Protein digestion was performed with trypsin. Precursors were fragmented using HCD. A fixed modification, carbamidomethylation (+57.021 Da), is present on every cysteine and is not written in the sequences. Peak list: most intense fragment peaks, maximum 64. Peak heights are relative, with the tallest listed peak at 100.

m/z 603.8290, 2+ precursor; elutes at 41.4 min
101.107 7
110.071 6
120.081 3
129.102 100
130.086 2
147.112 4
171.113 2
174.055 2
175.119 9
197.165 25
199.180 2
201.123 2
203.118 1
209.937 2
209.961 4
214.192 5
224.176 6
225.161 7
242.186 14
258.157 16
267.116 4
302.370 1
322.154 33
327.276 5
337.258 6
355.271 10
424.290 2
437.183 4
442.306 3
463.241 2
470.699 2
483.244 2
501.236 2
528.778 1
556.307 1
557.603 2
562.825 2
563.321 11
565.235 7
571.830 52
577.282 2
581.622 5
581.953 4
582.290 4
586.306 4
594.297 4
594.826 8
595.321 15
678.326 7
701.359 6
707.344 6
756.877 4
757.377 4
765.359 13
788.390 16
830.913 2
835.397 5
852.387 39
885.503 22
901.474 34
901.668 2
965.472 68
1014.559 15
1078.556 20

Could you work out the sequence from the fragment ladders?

The precursor at m/z 603.8290, charge 2+, has a neutral mass of 1205.643 Da.

y series, read from the C-terminus, starting from water plus a proton (19.018):
y1 175.119: +156.101 = R
y2 322.154: +147.035 = M(+15.99)
y3 437.183: +115.029 = D
y4 565.235: +128.052 = Q
y5 678.326: +113.091 = L/I
y6 765.359: +87.033 = S
y7 852.387: +87.028 = S
y8 965.472: +113.085 = L/I
y9 1078.556: +113.084 = L/I
The last y ion falls 128.09 short of MH+, which corresponds to K

Starting from a proton (1.007), the b series reads from the N-terminus:
b2 242.186: +241.179 = possibly K + L/I (order not shown)
b3 355.271: +113.085 = L/I
b4 442.306: +87.035 = S
b ion 885.503: +443.197 = an unread stretch
From the last b ion up to MH+ less water: 303.14 = possibly M(+15.99) + R (order not shown)

This spectrum was matched to KILSSIQDM[+15.9949]R, which has a computed mass of 1205.644 Da. Note that the steps do not separate L from I.

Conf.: 99%
Peak annotations:
m/z 101.11: a1
m/z 175.12: y1
m/z 201.12: int LS
m/z 214.19: a2
m/z 224.18: b2-H2O
m/z 225.16: b2-NH3
m/z 242.19: b2
m/z 258.16: y2-CH4SO
m/z 322.15: y2
m/z 327.28: a3
m/z 337.26: b3-H2O
m/z 355.27: b3
m/z 424.29: b4-H2O
m/z 437.18: y3
m/z 442.31: b4
m/z 483.24: y8++
m/z 565.24: y4
m/z 571.83: precursor-CH4SO++
m/z 594.83: precursor-H2O++
m/z 595.32: precursor-NH3++
m/z 678.33: y5
m/z 701.36: y6-CH4SO
m/z 765.36: y6
m/z 788.39: y7-CH4SO
m/z 852.39: y7
m/z 885.50: b8
m/z 901.47: y8-CH4SO
m/z 965.47: y8
m/z 1014.56: y9-CH4SO
m/z 1078.56: y9